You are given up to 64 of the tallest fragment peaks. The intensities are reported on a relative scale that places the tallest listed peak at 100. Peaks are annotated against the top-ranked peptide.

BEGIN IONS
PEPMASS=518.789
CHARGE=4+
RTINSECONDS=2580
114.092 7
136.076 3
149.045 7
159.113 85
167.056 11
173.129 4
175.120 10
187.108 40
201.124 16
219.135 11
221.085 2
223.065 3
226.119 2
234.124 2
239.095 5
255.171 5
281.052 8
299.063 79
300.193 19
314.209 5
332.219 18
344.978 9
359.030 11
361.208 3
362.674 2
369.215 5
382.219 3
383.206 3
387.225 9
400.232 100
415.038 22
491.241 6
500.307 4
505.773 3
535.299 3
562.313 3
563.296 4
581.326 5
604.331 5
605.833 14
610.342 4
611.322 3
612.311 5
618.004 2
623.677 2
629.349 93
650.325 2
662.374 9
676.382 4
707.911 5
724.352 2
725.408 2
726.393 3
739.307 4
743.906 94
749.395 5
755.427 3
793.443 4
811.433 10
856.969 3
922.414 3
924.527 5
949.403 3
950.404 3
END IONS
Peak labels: Imm-Y at 136.076; a2 at 159.113; int. LS-28 at 173.129; y1 at 175.120; b2 at 187.108; int. LS at 201.124; b3-18 at 226.119; int. SVL at 300.193; int. LSL at 314.209; y3-18 at 382.219; y3-17 at 383.206; int. SVLS at 387.225; y3 at 400.232; y8(2+) at 505.773; a5 at 535.299; y9(2+) at 562.313; b5 at 563.296; y10(2+) at 605.833; y15(3+) at 610.342; y5 at 612.311; y16(3+) at 629.349; b6 at 650.325; y11(2+) at 662.374; b7 at 749.395; y13(2+) at 755.427
Call: SVGYRSVLSLERLPDPQR (secure, 99%)
PTMs: none; Calculated mass: 2071.1174 Da; Explained intensity: 54%; From protein: 1-aminocyclopropane-1-carboxylate synthase-like protein 1 (ACCS, Q96QU6); Neutral mass: 2071.127 Da; Order not shown by the fragments: S1-V2, Y4-R5, E11-L13, P14-D15, P16-Q17

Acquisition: Sample origin: Homo sapiens. The protease here was trypsin. Acquired with HCD fragmentation.